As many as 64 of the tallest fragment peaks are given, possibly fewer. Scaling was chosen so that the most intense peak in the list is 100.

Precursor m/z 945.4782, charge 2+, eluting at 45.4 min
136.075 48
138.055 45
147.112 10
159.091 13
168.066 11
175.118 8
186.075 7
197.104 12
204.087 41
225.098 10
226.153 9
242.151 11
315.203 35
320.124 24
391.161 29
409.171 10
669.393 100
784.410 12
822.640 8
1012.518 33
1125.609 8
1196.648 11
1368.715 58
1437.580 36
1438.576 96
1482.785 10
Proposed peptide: YSSAIGDAIVEDPKEPAK 0.99
Source protein: Apolipoprotein D (DPMN_046107, A0A9D4D684) | Residues: 89-106 | Protein's organism: Dreissena polymorpha | Order not shown by the fragments: Y1-A4, G6-D7, V10-E11, P13-E15, P16-A17
Assignments:
147.112,y1
315.203,y3
669.393,y6
784.410,y7
1012.518,y9
1125.609,y10
1196.648,y11
1368.715,y13
409.171,b4
320.124,b3-H2O
391.161,b4-H2O
226.153,int(PK)
242.151,int(AIG)
136.075,Imm-Y

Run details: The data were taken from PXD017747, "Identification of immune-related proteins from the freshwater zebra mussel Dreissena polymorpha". Sample origin: Dreissena polymorpha. The peptides come from proteins digested with trypsin. The instrument was Q Exactive HF.